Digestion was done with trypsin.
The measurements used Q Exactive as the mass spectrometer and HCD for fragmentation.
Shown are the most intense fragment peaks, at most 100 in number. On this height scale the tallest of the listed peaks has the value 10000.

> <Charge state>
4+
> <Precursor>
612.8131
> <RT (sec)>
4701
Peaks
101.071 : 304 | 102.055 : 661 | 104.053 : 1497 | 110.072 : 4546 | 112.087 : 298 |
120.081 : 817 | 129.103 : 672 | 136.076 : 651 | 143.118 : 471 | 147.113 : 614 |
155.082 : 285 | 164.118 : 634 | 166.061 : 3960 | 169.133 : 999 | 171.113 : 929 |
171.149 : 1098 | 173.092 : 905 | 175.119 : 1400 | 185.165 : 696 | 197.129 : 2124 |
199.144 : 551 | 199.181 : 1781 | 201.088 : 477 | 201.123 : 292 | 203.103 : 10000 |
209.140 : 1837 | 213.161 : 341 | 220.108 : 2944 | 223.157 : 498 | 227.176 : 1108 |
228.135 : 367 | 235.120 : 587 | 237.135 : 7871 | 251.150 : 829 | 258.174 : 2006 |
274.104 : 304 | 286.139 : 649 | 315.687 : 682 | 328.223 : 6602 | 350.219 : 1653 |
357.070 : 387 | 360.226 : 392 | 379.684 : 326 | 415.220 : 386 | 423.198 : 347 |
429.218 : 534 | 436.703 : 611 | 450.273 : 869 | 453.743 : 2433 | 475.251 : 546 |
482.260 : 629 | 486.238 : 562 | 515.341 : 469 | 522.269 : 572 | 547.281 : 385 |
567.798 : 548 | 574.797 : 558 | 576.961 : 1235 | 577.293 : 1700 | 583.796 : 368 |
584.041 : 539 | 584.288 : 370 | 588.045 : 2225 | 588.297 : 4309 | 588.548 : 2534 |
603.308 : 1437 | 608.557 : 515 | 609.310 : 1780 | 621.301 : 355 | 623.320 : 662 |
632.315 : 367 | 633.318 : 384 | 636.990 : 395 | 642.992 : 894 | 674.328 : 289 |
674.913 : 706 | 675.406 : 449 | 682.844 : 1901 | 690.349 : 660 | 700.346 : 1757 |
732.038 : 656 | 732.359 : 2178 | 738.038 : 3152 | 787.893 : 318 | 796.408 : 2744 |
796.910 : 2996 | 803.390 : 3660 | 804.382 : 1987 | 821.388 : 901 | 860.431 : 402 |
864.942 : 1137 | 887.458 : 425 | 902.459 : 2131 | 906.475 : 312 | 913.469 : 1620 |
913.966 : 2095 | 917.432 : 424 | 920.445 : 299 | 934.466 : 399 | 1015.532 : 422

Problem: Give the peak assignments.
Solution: 175.12 y1, 515.34 y4, 258.17 y4++, 315.69 y5++, 906.48 y7, 453.74 y7++, 567.80 y9++, 632.32 y10++, 682.84 y11++, 796.41 y13++, 864.94 y14++, 576.96 y14+++, 913.47 y15++, 609.31 y15+++, 642.99 y16+++, 700.35 y18+++, 738.04 y19+++, 588.05 y20++++, 237.14 b2, 350.22 b3, 522.27 b5, 623.32 b6, 429.22 b8++, 486.24 b9++, 674.33 y11-NH3++, 787.89 y13-NH3++, 209.14 a2, 608.56 p-NH3++++, 274.10 int. GDT, 286.14 int. LGD, 423.20 int. HLGD, 102.06 E immonium, 110.07 H immonium, 112.09 R-NH3 immonium, 120.08 F immonium, 577.29 y14+++ M+1, 588.30 y20++++ M+1, 588.55 y20++++ M+2, 796.91 y13++ M+1, 913.97 y15++ M+1

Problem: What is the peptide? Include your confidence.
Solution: VHLGDTPHNLTELDFEDLARR 99%
Likely also present: LLEYGNMLVAEQDNVK/3 at m/z 612.65, with 147.11 y1, 227.18 b2, 360.23 y3, 475.25 y4, 603.31 y5, 690.35 b6, 803.39 y7, 821.39 b7, 902.46 y8, 934.47 b8